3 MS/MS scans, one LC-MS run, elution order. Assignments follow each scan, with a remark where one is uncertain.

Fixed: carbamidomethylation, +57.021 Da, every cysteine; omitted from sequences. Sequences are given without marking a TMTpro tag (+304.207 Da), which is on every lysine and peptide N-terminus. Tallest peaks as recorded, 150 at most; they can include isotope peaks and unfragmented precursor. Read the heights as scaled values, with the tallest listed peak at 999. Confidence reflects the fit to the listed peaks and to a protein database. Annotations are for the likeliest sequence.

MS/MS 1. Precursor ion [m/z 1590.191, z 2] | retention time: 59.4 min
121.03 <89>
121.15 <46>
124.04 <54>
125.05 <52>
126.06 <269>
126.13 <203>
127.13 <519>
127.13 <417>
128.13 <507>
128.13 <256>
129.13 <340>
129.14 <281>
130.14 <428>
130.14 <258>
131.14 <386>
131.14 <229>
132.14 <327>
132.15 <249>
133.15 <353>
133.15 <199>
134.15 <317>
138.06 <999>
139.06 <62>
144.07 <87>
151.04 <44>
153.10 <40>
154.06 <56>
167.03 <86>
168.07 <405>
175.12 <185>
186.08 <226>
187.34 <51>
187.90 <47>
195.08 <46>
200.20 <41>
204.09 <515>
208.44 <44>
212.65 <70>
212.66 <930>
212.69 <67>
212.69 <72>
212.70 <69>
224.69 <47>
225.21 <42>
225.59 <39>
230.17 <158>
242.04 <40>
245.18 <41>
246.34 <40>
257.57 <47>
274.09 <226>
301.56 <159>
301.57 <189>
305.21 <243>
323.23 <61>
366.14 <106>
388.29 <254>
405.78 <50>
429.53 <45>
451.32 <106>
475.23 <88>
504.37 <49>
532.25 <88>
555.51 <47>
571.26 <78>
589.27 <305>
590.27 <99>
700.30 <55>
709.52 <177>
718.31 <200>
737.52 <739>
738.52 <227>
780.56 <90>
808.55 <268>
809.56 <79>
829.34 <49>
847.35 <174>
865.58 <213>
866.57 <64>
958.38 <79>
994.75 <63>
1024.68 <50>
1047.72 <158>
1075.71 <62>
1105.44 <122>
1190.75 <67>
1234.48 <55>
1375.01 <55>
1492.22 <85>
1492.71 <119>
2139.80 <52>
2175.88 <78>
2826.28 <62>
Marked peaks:
ion	m/z
y(1)	175.12
y(5)	475.23
y(6)	532.25
y(7)	589.27
y(8)	718.31
y(9)	847.35
y(11)	1105.44
y(12)	1234.48
b(1)	737.52
b(2)	808.55
b(3)	865.58
b(5)	1075.71
y(7)-H2O	571.26
y(8)-H2O	700.30
y(9)-H2O	829.34
y(10)-H2O	958.38
a(1)	709.52
a(2)	780.56
a(5)	1047.72
whole tag	305.21
reporter ion	126.13
reporter ion	127.13
reporter ion	127.13
reporter ion	128.13
reporter ion	128.13
reporter ion	129.13
reporter ion	129.14
reporter ion	130.14
reporter ion	130.14
reporter ion	131.14
reporter ion	131.14
reporter ion	132.14
reporter ion	132.15
reporter ion	133.15
reporter ion	133.15
reporter ion	134.15
y(7) isotope	590.27
b(1) isotope	738.52
b(2) isotope	809.56
b(3) isotope	866.57
Best candidate: KAGPLGGSS(ph)Y(ph)EEEEEEEGGGGGER via the M+1 peak (confidence 0.35) or KAGPLGGS(ph)SY(ph)EEEEEEEGGGGGER via the M+1 peak (confidence 0.35) or KAGPLGGS(ph)S(ph)YEEEEEEEGGGGGER via the M+1 peak (confidence 0.30)

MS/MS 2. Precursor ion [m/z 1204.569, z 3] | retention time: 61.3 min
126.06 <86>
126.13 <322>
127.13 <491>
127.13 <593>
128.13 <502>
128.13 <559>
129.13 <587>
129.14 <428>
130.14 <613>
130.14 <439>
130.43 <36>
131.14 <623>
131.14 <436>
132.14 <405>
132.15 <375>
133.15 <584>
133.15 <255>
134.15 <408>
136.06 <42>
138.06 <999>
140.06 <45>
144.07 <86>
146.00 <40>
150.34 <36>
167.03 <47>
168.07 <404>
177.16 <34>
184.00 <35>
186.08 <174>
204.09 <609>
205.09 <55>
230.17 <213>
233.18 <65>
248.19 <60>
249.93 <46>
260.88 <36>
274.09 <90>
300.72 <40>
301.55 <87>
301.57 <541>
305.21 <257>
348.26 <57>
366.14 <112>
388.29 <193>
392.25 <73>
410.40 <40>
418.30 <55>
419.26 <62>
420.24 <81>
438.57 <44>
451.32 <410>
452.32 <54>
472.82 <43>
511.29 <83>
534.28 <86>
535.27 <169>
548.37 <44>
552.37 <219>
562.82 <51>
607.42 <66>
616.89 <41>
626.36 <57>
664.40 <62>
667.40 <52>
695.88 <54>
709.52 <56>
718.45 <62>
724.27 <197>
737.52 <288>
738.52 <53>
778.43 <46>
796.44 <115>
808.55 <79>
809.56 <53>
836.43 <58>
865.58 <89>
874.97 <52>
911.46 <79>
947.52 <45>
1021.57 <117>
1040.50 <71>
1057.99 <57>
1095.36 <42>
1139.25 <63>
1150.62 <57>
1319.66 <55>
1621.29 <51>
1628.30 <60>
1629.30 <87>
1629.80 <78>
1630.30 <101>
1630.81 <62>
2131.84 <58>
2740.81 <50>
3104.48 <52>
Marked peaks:
ion	m/z
y(1)	451.32
y(2)	607.42
y(8)	1021.57
y(8)++	511.29
y(9)	1150.62
b(1)	737.52
b(2)	808.55
b(3)	865.58
y(7)-NH3	947.52
b(4)-H2O++	472.82
a(1)	709.52
whole tag	305.21
reporter ion	126.13
reporter ion	127.13
reporter ion	127.13
reporter ion	128.13
reporter ion	128.13
reporter ion	129.13
reporter ion	129.14
reporter ion	130.14
reporter ion	130.14
reporter ion	131.14
reporter ion	131.14
reporter ion	132.14
reporter ion	132.15
reporter ion	133.15
reporter ion	133.15
reporter ion	134.15
y(1) isotope	452.32
b(1) isotope	738.52
b(2) isotope	809.56
Best candidate: KAGPLGGS(ph)SY(ph)EEEEEEEGGGGGERK via the M+1 peak (confidence 0.30) or KAGPLGGSS(ph)Y(ph)EEEEEEEGGGGGERK via the M+1 peak (confidence 0.30) or KAGPLGGS(ph)S(ph)YEEEEEEEGGGGGERK via the M+1 peak (confidence 0.25)

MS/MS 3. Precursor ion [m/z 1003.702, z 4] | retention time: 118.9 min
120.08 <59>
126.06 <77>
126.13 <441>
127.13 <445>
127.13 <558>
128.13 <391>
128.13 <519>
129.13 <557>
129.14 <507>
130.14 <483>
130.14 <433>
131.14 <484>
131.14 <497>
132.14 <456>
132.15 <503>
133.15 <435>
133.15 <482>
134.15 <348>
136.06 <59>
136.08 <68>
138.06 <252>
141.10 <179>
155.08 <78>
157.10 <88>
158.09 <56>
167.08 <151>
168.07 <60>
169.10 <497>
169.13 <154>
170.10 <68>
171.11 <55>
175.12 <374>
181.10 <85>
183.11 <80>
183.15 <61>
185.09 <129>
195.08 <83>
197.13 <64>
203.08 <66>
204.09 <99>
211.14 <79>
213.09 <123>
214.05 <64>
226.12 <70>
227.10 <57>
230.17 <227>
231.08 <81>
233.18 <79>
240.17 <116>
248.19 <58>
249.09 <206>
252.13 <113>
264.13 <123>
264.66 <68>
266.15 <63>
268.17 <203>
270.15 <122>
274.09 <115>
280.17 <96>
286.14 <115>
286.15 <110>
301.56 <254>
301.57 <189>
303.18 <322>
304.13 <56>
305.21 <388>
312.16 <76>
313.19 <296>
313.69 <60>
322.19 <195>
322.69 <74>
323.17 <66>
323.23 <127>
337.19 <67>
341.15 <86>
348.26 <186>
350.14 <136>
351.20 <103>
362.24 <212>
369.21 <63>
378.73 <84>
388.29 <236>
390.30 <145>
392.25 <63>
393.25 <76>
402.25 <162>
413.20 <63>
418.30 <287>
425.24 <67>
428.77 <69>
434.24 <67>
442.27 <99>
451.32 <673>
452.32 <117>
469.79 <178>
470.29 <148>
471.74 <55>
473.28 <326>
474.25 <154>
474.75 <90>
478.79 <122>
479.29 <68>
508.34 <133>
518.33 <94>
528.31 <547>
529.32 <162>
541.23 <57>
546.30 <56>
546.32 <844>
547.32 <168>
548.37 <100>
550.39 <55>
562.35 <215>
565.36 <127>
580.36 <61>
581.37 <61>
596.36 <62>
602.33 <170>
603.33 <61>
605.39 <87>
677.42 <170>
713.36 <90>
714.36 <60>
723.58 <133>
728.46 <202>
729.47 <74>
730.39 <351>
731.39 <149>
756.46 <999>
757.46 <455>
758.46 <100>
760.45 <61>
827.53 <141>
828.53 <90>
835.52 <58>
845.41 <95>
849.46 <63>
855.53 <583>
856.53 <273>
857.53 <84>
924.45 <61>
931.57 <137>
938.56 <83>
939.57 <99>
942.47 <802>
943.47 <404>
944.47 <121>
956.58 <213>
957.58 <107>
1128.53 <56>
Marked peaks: none
Best candidate: no confident match

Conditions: Species of origin: Mus musculus. Experimental condition: material: brain. Enzymatic digestion was performed using trypsin. The spectra come from Q Exactive HF, and fragmentation was by HCD.